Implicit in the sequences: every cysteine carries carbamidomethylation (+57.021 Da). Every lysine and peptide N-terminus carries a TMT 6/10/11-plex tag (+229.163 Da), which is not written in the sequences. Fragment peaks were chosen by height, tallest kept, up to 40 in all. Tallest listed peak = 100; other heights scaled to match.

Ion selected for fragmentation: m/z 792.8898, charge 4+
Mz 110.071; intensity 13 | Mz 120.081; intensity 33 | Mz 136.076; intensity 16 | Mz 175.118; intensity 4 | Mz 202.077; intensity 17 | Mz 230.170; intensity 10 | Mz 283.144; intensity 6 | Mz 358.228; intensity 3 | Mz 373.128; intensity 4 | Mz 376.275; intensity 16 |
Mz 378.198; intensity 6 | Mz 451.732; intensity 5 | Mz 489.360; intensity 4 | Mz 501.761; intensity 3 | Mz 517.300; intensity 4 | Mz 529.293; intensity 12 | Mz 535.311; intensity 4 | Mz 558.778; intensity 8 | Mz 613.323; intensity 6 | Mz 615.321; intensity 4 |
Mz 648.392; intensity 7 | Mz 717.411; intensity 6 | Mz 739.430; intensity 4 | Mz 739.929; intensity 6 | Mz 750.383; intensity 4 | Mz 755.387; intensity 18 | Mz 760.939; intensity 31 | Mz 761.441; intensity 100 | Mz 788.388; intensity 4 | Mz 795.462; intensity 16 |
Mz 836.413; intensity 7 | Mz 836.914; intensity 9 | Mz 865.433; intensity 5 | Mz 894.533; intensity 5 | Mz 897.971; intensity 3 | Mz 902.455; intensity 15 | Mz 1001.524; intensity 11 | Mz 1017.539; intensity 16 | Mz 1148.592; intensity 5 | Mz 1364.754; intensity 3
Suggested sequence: QGNPEFVFYEGPPSANGMPGIHHVMAR 90%
PTMs: only the fixed ones | Calculated mass: 3167.5272 Da | Matched intensity: 41% | Bonds covered: 11 of 26 | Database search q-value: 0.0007 | Protein match: Isoleucine--tRNA ligase (ileS, A0A411DNW4) | Neutral mass: 3167.530 Da | Order taken from the database: G2-N3, P4-E5, Y9-G11, P12-M18, P19-I21, H23-A26
Peak annotations: 110.071 [H immonium], 120.081 [F immonium], 136.076 [Y immonium], 175.118 [y1], 230.170 [whole tag], 358.228 [b1], 529.293 [b3], 613.323 [y5], 750.383 [y6], 755.387 [b5], 788.388 [precursor-H2O++++], 836.413 [y16++], 836.914 [y16++ isotope], 902.455 [b6], 1001.524 [b7], 1017.539 [y9], 1148.592 [b8]

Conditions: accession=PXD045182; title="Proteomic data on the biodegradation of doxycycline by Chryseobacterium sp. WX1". This sample is of Chryseobacterium sp. P567 origin. Sample conditions: strain: WX1; material: cells; time: 24 h; medium: doxycycline degradation medium. Digestion enzyme: trypsin. MS instrument: Orbitrap Exploris 480 | fragmentation: HCD.